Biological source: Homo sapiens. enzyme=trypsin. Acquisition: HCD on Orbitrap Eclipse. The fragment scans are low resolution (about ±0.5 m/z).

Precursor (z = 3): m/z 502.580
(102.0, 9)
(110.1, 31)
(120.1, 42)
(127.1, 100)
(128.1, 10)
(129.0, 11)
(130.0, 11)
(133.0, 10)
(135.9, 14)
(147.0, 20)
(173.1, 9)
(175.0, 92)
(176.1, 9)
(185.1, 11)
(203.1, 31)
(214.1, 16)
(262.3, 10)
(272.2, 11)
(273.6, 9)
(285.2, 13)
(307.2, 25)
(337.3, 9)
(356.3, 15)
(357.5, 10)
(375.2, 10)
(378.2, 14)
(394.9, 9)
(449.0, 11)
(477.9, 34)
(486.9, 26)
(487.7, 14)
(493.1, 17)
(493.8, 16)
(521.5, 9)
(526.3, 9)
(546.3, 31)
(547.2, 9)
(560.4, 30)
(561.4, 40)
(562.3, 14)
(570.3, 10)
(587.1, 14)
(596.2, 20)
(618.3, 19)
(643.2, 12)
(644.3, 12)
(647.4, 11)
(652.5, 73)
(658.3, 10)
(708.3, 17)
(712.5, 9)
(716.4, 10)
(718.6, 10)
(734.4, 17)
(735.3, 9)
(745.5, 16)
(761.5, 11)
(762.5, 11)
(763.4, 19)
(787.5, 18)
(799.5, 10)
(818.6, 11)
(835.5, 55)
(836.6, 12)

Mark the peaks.
| m/z | ion |
|---|---|
| 147.0 | y(1) |
| 307.2 | y(2) |
| 378.2 | y(3) |
| 546.3 | y(5) |
| 647.4 | y(6) |
| 734.4 | y(7) |
| 835.5 | y(8) |
| 486.9 | y(9)++ |
| 560.4 | y(10)++ |
| 652.5 | y(12)++ |
| 203.1 | b(2) |
| 477.9 | y(9)-H2O++ |
| 185.1 | b(2)-H2O |
| 175.0 | a(2) |
| 110.1 | imm(H) |
| 120.1 | imm(F) |
| 547.2 | y(5) isotope |
| 735.3 | y(7) isotope |
| 836.6 | y(8) isotope |

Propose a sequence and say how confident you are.
  AMLAFHTSTPAAC(+57.02)K 0.99

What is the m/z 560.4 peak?
The signal at m/z 560.4 is annotated y(10)++: the last 10 residues (FHTSTPAACK), charge 2+.

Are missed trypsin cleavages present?
None.

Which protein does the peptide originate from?
FERM domain-containing protein 3 (FRMD3, A2A2Y4), residues 282 to 295.

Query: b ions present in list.
b2.